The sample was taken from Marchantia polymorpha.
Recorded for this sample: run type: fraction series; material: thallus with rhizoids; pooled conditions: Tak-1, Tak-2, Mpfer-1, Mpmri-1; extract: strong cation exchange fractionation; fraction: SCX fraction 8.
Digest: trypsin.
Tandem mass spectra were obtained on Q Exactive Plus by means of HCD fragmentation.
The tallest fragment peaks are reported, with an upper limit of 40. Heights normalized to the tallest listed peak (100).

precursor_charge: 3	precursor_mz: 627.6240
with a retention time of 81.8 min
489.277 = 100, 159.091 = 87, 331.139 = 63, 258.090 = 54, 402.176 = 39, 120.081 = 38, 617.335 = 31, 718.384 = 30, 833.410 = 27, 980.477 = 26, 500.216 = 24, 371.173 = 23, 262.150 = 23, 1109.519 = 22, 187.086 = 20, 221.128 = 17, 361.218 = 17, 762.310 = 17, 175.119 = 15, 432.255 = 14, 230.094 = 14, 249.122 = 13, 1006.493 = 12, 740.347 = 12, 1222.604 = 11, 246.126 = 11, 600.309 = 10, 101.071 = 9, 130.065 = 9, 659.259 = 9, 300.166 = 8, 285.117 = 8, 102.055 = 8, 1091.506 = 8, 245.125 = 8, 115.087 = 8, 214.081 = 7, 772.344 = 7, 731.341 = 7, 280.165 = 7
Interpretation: SGWAPC[Carbamidomethyl]IEFDTQGAVSR (prob. 99%)
Mods: carbamidomethylation on C6 | Formula: C81H121N23O27S | Intensity explained: 87% | Bonds covered: 13 of 16 | Source protein: Ribulose bisphosphate carboxylase small subunit, chloroplastic (RBCS, A0A176WD83) | Observed mass: 1879.850 Da
Identified fragments: y1+ at 175.119, y2+ at 262.150, y3+ at 361.218, y4+ at 432.255, y5+ at 489.277, y6+ at 617.335, y7+ at 718.384, y8+ at 833.410, y9+ at 980.477, y10+ at 1109.519, y11+ at 1222.604, y13++ at 740.347, b3+ at 331.139, b4+ at 402.176, b6+ at 659.259, b7+ at 772.344, y2-NH3+ at 245.125, y6-NH3+ at 600.309, y6-H2O++ at 300.166, y10-H2O+ at 1091.506, y13-H2O++ at 731.341, int(PC[Carbamidomethyl]-CO) at 230.094, int(PC[Carbamidomethyl]) at 258.090, int(PC[Carbamidomethyl]I) at 371.173, int(PC[Carbamidomethyl]IE) at 500.216, int(PC[Carbamidomethyl]IEFD) at 762.310, imm(Q) at 101.071, imm(E) at 102.055, imm(F) at 120.081, imm(W) at 159.091